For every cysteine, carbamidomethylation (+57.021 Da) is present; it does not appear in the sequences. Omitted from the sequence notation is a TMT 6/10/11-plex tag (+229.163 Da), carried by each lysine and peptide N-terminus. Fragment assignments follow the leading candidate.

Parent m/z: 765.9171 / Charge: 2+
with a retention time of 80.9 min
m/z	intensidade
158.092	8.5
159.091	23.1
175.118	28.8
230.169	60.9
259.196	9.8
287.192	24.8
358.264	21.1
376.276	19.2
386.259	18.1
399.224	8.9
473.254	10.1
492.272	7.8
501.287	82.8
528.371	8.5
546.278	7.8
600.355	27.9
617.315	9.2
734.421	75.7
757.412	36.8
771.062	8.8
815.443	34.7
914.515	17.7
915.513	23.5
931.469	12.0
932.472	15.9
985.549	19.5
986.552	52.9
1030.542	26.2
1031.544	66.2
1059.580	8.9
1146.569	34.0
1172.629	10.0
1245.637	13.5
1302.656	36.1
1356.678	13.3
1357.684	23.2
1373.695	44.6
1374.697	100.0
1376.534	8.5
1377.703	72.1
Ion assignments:
ion	m/z
y1 +R	175.118
y4 +WQG	546.278
y5 +A	617.315
y8 +SQV	931.469
y9 +V	1030.542
b1 +G	287.192
b2 +V	386.259
b3 +D	501.287
b4 +V	600.355
b6 +SQ	815.443
b7 +V	914.515
b8 +A	985.549
y1-NH3	158.092
a1	259.196
a2	358.264
imm W	159.091
intact tag	230.169
Top hit: GVDVSQVAWQGR
Estimated probability: 0.99
Modified residues: only the fixed ones
Formula: C64[13C]4H108N19[15N]O20
Calculated mass: 1529.8153 Da
Precursor mass error: +2.8 ppm
Bonds covered: 8 of 11
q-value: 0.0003
Precursor neutral mass: 1529.820 Da
Order taken from the database: S5-Q6, W9-G11

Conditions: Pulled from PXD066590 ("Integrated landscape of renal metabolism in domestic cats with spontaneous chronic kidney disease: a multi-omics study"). Source species: Felis catus. The sample: material: kidney cortex. The proteins were cleaved with trypsin. Acquisition was done on Orbitrap Fusion Lumos.